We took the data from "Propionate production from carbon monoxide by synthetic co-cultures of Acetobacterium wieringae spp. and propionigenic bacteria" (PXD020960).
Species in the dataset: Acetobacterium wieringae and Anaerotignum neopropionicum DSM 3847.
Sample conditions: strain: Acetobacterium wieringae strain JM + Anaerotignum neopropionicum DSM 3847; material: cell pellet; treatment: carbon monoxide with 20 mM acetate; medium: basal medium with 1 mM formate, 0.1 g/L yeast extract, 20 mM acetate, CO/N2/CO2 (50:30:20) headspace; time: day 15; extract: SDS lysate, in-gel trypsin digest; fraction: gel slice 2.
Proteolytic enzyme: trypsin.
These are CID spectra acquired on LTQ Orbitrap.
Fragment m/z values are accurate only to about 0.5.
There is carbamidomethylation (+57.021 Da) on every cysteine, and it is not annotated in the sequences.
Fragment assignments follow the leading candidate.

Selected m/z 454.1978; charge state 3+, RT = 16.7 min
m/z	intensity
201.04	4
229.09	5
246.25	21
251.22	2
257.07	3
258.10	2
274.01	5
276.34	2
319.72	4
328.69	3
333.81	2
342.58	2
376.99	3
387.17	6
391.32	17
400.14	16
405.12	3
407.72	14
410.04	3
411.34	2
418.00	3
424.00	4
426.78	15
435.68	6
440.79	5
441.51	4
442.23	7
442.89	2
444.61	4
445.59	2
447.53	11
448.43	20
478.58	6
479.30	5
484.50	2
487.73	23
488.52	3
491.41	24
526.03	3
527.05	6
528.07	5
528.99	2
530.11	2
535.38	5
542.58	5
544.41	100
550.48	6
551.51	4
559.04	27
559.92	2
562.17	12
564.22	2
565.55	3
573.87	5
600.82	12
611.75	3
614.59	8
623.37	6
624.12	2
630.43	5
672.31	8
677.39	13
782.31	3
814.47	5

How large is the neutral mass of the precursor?
Subtract 1.00728 from the m/z and multiply the result by 3: 1359.572 Da.

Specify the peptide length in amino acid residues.
Residues: 11.

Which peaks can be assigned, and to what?
491.41 (y(4)), 562.17 (y(5)), 677.39 (y(6)), 407.72 (y(7)++), 487.73 (y(8)++), 544.41 (y(9)++), 600.82 (y(10)++), 274.01 (b(2)), 387.17 (b(3)), 400.14 (b(6)++), 391.32 (b(6)-H2O++), 426.78 (b(7)-H2O++), 246.25 (y(4)++ or a(2)), 448.43 (prec-H2O+++)

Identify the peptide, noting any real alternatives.
1. CLLCHDAPCSK	0.99